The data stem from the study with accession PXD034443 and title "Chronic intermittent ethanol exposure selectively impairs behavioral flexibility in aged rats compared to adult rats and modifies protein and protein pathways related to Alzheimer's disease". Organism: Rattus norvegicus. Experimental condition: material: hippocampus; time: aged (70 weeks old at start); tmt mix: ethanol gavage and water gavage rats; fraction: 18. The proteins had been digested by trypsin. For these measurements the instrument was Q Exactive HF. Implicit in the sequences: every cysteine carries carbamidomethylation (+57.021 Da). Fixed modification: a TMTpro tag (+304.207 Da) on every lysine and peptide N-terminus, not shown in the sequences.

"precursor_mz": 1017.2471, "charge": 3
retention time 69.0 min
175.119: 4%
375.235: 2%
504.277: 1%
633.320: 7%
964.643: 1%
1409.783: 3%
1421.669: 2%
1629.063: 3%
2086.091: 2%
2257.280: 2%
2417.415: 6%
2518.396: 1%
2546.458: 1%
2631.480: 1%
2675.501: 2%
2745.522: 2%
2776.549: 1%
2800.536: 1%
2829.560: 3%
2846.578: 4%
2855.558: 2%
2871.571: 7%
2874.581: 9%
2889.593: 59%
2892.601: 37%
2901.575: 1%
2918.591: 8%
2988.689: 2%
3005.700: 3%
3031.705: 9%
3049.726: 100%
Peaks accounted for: none made
Possible peptides: none found
Neutral mass: 3048.719 Da